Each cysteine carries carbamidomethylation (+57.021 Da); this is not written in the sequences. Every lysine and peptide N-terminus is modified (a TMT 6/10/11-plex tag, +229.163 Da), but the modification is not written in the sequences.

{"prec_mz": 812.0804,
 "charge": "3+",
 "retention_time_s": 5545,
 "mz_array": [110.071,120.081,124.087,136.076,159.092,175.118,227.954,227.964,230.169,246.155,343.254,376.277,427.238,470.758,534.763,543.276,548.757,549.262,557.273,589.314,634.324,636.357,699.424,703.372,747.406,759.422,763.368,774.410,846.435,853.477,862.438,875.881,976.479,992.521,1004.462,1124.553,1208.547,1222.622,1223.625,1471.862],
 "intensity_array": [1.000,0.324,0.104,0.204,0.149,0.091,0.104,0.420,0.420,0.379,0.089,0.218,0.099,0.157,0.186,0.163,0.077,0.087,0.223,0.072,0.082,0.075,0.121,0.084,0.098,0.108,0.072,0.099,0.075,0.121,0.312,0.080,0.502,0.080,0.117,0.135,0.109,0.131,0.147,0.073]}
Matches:
1) ICMLDNHVVMAFAGLTADAR: 0.99
Mods: only the fixed ones
Molecular formula: C102[13C]4H173N28[15N]O30S3
Theoretical neutral mass: 2433.2170 Da
Precursor error: +1.0 ppm
Cleavages seen: 12 of 19
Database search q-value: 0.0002
Protein match: Proteasome subunit alpha type-7-1 (Prosalpha4, P22769)
Location: 64-83
Neutral mass: 2433.219 Da
Order not fixed by the main ion series: C2-M3, V9-M10, A11-F12, G14-D18
Identified fragments:
mz,ion
110.071,imm H
976.479,b6+
230.169,tag ion
246.155,y2+
120.081,imm F
862.438,b5+
557.273,b7++
1223.625,y12+ isotope
1222.622,y12+
774.410,y8+
747.406,b4+
175.118,y1+
343.254,b1+
549.262,b7-NH3++ isotope
703.372,y7+
634.324,b3+
992.521,y10+
548.757,b7-NH3++

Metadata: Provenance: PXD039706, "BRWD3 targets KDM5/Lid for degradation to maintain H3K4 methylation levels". The biological material was derived from Drosophila melanogaster. The sample: material: embryos; time: 18-24 h after egg laying; extract: anti-HA immunoprecipitation; mixed conditions: BRWD3-HA IP and Oregon-R control IP, 3 replicates each. Proteins were subjected to digestion with trypsin. The fragmentation method was HCD, and the measurements were made on Orbitrap Fusion.